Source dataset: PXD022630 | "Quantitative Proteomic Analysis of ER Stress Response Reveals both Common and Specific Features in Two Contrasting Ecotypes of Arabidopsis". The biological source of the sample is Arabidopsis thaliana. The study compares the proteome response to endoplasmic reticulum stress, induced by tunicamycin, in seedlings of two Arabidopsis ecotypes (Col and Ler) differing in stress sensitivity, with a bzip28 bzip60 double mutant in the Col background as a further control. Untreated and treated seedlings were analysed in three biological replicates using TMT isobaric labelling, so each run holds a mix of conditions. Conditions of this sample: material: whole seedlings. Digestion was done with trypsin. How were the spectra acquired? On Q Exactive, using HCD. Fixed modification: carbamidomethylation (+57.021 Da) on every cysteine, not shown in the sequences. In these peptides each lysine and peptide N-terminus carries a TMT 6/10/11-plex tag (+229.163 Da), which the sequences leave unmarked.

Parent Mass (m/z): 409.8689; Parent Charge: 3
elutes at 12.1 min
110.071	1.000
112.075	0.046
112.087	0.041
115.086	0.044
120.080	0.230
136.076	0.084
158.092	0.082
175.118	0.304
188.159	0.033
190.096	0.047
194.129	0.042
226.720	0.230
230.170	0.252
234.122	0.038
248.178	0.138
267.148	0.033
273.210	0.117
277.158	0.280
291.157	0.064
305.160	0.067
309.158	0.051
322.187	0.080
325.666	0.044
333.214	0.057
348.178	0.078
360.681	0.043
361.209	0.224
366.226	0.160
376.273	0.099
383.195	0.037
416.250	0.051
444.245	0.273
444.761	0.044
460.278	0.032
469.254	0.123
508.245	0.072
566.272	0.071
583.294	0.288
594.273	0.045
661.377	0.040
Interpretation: MM(+15.99)HNFFR [90%]; else M(+15.99)MHNFFR [10%]
The doubt is over which residue is modified.
Precursor mass error: -3.5 ppm
Intensity explained: 63%
Backbone bonds with an ion: 6 of 6
Protein's organism: Arabidopsis thaliana
Order not shown by the fragments: none
Peak assignments, assuming the first: immonium H 110.07, immonium R-NH3 112.09, immonium F 120.08, y1-NH3 158.09, y1 175.12, intact tag 230.17, y2-NH3 305.16, y2 322.19, a1 333.21, y5^2 360.68, b1 361.21, b2-CH4SO 444.25, y3 469.25, b2 508.25, y4-NH3 566.27, y4 583.29